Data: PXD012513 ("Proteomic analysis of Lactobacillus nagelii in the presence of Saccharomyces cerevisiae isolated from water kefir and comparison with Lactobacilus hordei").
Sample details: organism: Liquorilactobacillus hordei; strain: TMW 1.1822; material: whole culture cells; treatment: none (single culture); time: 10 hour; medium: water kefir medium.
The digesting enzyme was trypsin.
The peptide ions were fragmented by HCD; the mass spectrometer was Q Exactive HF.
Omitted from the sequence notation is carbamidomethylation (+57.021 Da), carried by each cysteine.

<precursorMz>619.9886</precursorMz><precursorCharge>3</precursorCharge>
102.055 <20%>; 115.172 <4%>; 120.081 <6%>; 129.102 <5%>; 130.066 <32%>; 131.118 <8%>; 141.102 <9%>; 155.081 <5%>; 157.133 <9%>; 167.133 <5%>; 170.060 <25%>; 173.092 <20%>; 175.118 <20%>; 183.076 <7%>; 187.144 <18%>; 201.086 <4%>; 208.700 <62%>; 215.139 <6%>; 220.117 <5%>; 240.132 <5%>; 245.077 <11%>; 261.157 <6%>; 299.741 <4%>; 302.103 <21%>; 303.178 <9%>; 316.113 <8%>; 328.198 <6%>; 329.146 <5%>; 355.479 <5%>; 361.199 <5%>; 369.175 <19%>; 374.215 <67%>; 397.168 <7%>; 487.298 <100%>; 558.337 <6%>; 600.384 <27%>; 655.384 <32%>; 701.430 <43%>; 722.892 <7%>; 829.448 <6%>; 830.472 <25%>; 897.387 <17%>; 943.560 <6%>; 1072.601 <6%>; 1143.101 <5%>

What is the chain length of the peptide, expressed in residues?
16 residues long.

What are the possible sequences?
#1 EADVNEKEIETLIAQR | confident

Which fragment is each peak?
102.055: a1 | 173.092: a2 | 175.118: y1 | 183.076: b2-H2O | 187.144: int. TL-CO | 201.086: b2 | 215.139: int. TL | 303.178: y2 | 316.113: b3 | 329.146: int. DVN | 374.215: y3 | 397.168: b4-H2O | 487.298: y4 | 600.384: y5 | 701.430: y6 | 829.448: y14++ | 830.472: y7 | 897.387: b8-H2O | 943.560: y8 | 1072.601: y9